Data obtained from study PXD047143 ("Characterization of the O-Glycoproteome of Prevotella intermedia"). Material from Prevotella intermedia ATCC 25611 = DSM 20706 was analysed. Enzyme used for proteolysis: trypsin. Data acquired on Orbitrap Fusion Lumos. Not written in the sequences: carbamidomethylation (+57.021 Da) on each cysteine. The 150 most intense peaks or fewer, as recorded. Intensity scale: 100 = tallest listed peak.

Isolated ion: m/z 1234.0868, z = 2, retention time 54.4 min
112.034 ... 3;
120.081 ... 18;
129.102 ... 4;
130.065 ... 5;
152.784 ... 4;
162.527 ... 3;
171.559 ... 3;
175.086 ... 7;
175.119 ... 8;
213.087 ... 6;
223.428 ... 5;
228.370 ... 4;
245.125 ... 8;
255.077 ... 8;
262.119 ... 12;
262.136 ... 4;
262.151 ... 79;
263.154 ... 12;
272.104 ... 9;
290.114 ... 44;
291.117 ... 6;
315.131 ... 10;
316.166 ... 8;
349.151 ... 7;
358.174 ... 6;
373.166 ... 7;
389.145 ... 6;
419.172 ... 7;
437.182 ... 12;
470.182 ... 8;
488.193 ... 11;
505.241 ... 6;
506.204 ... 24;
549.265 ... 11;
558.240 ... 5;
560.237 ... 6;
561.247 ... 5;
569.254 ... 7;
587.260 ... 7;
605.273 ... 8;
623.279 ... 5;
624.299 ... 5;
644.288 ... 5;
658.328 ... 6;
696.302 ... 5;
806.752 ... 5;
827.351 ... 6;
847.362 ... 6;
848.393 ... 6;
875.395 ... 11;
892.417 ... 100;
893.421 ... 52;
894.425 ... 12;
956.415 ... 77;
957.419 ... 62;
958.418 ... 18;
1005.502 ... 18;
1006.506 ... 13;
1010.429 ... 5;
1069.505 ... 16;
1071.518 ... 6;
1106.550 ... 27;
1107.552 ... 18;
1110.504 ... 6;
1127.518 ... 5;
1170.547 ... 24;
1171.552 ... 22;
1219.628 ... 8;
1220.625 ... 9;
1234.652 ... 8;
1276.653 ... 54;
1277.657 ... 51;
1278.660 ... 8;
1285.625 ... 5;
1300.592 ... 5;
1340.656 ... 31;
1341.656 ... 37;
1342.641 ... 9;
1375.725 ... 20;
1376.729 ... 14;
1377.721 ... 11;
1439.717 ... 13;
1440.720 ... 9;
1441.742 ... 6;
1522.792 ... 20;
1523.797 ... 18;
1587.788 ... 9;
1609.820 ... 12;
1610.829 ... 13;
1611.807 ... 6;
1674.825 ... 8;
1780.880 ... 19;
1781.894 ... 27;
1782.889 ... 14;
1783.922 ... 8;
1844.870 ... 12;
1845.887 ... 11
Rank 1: SW(+15.99)FSVGNSFVGLTIPYM(+15.99)TADSR - likely, 75%
Measured neutral mass: 2466.159 Da
Interpreted peaks: 120.081 (imm F), 175.119 (y1), 245.125 (y2-NH3), 262.119 (a2), 262.151 (y2), 263.154 (y2 13C), 272.104 (b2-H2O), 290.114 (b2), 291.117 (b2 13C), 349.151 (internal-NSF), 358.174 (internal-SVGN), 419.172 (b3-H2O), 437.182 (b3), 506.204 (b4-H2O), 549.265 (y5), 605.273 (b5-H2O), 623.279 (b5), 696.302 (y6), 892.417 (y8-CH4SO), 893.421 (y8-CH4SO 13C), 894.425 (y8-CH4SO 13C2), 956.415 (y8), 957.419 (y8 13C), 958.418 (y8 13C2), 1005.502 (y9-CH4SO), 1006.506 (y9-CH4SO 13C), 1010.429 (b9-H2O), 1069.505 (y9), 1106.550 (y10-CH4SO), 1107.552 (y10-CH4SO 13C), 1127.518 (b10), 1170.547 (y10), 1171.552 (y10 13C), 1219.628 (y11-CH4SO), 1220.625 (y11-CH4SO 13C), 1276.653 (y12-CH4SO), 1277.657 (y12-CH4SO 13C), 1278.660 (y12-CH4SO 13C2), 1340.656 (y12), 1341.656 (y12 13C), 1375.725 (y13-CH4SO), 1376.729 (y13-CH4SO 13C), 1377.721 (y13-CH4SO 13C2), 1439.717 (y13), 1440.720 (y13 13C), 1522.792 (y14-CH4SO), 1523.797 (y14-CH4SO 13C), 1609.820 (y15-CH4SO), 1610.829 (y15-CH4SO 13C), 1780.880 (y17-CH4SO), 1781.894 (y17-CH4SO 13C), 1782.889 (y17-CH4SO 13C2)